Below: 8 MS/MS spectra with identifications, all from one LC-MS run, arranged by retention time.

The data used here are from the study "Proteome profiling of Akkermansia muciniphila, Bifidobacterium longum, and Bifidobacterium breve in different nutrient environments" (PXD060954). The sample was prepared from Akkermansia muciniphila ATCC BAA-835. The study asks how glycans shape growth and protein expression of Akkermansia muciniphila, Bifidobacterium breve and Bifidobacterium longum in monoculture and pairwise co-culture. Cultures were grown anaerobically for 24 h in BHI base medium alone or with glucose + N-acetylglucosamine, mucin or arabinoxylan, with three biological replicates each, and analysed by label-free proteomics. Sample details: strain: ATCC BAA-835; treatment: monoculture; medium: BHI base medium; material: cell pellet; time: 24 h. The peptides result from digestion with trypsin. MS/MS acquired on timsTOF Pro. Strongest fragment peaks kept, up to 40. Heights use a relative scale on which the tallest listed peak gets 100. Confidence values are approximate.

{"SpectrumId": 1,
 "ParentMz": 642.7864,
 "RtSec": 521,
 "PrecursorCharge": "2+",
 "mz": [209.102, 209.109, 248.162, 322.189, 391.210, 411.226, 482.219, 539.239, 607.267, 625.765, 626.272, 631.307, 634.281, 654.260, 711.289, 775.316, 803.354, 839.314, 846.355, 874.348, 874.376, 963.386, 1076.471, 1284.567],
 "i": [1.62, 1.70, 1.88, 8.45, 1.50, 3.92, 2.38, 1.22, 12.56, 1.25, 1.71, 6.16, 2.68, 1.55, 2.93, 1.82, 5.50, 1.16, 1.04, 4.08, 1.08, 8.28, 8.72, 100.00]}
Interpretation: AHLC[+57.0215]GDGYYTK 99%
Precursor mass error: -1.7 ppm; Share of listed intensity explained: 95%; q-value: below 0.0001
Interpreted peaks:
- y2, 248.162
- y3, 411.226
- y5, 631.307
- y7, 803.354
- y8, 963.386
- y9, 1076.471
- y10^2, 607.267
- b2, 209.102
- b3, 322.189
- b4, 482.219
- b5, 539.239
- b6, 654.260
- b7, 711.289
- b8, 874.348
- a6, 626.272
- a8, 846.355
- precursor-NH3^2, 634.281
- precursor, 1284.567

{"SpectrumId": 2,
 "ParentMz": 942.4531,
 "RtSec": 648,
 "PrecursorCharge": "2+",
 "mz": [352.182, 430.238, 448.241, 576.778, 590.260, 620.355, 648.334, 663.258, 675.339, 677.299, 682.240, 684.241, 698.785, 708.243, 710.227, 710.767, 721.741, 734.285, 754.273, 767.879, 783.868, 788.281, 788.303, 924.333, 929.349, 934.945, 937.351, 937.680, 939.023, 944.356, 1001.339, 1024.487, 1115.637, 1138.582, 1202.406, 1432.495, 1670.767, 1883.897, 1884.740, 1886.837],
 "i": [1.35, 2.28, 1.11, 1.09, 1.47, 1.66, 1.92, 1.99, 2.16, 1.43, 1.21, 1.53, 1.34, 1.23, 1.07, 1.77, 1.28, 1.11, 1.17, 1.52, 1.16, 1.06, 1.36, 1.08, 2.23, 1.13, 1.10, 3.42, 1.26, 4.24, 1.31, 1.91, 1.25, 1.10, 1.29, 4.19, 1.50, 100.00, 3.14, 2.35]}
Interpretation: VNHPSLPDHPDHDLYK 90%
Precursor mass error: -2.4 ppm; Share of listed intensity explained: 66%; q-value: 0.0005
Interpreted peaks:
- y5, 675.339
- y8, 1024.487
- y14, 1670.767
- b6, 648.334
- a6, 620.355
- precursor, 1883.897

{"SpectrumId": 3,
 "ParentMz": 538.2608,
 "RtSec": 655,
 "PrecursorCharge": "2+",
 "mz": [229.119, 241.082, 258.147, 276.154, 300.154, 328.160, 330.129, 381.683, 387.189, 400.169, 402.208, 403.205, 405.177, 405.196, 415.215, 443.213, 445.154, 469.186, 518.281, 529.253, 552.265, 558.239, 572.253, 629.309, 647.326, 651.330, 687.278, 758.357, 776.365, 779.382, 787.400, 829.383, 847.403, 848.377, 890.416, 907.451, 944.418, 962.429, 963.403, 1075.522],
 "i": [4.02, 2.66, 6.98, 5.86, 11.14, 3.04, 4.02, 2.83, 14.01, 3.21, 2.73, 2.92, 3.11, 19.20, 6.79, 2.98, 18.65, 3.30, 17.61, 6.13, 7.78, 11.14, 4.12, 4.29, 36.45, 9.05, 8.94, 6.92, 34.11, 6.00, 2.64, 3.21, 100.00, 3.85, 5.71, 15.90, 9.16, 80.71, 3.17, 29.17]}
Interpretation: IDAEEIEEK 99%
Precursor mass error: -1.0 ppm; Share of listed intensity explained: 76%; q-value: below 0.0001
Interpreted peaks:
- y2, 276.154
- y3, 405.196
- y4, 518.281
- y5, 647.326
- y6, 776.365
- y7, 847.403
- y8, 962.429
- b2, 229.119
- b3, 300.154
- b5, 558.239
- y2-H2O, 258.147
- y3-H2O, 387.189
- y5-H2O, 629.309
- y6-H2O, 758.357
- y7-H2O, 829.383
- y8-H2O, 944.418
- precursor-H2O^2, 529.253
- int(AEE), 330.129
- int(AEEI), 443.213
- int(DAEE), 445.154

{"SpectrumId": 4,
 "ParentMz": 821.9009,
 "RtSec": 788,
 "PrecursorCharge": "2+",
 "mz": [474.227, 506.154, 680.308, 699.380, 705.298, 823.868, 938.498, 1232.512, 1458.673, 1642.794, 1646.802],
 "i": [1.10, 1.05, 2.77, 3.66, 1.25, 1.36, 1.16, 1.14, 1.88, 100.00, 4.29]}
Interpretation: LAVKPQWDC[+57.0215]APSRD 90%
Precursor mass error: -3.7 ppm; Share of listed intensity explained: 90%; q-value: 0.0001
Interpreted peaks:
- y4, 474.227
- y6, 705.298
- y11^2, 680.308
- y12, 1458.673
- b8, 938.498
- precursor, 1642.794

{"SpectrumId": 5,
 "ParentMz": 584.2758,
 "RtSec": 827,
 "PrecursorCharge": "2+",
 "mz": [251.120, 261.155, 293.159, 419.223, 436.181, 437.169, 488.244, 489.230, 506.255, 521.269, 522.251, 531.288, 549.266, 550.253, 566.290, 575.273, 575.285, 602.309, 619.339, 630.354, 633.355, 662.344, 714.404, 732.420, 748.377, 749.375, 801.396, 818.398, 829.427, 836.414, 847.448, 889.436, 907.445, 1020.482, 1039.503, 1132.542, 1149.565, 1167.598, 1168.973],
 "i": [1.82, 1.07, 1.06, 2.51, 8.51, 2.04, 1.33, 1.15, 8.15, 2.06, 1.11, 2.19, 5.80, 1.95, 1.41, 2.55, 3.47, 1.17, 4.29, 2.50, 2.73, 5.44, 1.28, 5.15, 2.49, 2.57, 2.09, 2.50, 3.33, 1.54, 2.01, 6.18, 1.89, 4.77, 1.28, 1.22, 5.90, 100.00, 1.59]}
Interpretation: FMSGDVGIEGR 90%
Precursor mass error: -1.7 ppm; Share of listed intensity explained: 10%; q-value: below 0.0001
Interpreted peaks:
- y5, 531.288
- y6, 630.354
- y9, 889.436
- y10, 1020.482
- a2, 251.120
- precursor-H2O^2, 575.273

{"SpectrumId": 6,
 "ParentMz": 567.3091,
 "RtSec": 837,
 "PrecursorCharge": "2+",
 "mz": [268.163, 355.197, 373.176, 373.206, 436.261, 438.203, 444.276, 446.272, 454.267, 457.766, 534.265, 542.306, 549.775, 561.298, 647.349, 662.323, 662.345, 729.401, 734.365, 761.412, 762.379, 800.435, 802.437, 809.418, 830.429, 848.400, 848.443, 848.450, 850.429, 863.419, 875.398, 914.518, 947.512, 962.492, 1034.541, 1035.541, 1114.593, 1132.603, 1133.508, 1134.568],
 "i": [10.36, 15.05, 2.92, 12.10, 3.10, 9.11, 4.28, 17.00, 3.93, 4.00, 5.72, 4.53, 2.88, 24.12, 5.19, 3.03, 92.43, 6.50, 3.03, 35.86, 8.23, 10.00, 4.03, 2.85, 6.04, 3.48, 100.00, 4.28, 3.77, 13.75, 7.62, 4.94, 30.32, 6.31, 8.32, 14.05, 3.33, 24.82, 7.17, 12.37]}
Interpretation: VSVSVTDASLR 99%
Precursor mass error: -4.5 ppm; Share of listed intensity explained: 48%; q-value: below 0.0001
Interpreted peaks:
- y4, 446.272
- y5, 561.298
- y6, 662.345
- y7, 761.412
- y8, 848.450
- y9, 947.512
- y10, 1034.541
- b4, 373.206
- y8-H2O, 830.429
- b3-H2O, 268.163
- b4-H2O, 355.197
- b5-H2O, 454.267

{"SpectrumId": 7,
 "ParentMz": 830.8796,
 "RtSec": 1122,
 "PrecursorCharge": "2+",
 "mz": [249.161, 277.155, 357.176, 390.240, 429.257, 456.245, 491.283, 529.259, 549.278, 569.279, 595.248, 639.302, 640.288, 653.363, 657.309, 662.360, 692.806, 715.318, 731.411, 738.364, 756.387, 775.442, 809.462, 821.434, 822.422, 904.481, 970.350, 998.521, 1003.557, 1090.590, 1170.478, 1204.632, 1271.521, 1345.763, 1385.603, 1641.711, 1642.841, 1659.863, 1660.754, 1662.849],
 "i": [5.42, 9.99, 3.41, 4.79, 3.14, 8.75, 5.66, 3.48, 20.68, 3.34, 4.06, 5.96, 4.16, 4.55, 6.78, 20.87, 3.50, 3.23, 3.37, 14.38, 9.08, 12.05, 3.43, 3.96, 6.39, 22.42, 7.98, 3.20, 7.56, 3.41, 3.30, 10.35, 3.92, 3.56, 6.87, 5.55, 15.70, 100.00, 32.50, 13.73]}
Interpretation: YLLTSLDMESSC[+57.0215]NK 90%
Precursor mass error: -2.3 ppm; Share of listed intensity explained: 20%; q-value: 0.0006
Interpreted peaks:
- y5, 595.248
- y8, 970.350
- y10, 1170.478
- y11, 1271.521
- y12^2, 692.806
- b2, 277.155
- b3, 390.240
- b4, 491.283
- a2, 249.161
- precursor, 1660.754
Another precursor seems to contribute: GIGEVNSVEIIYNPR (2+, m/z 830.44): b4 357.176, b5 456.245, y4 549.278, y5 662.360, b8 756.387, y6 775.442, y7 904.481, y8 1003.557, y9 1090.590, y10 1204.632

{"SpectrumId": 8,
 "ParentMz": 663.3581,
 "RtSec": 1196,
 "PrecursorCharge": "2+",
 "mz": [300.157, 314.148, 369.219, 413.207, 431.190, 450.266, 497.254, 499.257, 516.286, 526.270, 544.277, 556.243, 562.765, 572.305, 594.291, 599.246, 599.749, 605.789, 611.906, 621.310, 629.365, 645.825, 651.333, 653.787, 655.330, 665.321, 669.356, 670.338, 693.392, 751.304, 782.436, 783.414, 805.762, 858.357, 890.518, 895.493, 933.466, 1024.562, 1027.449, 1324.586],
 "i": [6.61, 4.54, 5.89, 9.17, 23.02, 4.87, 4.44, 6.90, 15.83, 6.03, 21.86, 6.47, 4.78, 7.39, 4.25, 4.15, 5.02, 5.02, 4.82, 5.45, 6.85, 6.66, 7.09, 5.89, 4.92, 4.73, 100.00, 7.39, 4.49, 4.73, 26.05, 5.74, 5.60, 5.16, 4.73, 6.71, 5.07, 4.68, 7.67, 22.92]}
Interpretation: MGIEILPPDVNK 90%
Precursor mass error: -3.3 ppm; Share of listed intensity explained: 53%; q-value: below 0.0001
Interpreted peaks:
- y5, 572.305
- y6, 669.356
- y7, 782.436
- y9, 1024.562
- b4, 431.190
- b5, 544.277
- y6-H2O, 651.333
- b5-H2O, 526.270
- a5, 516.286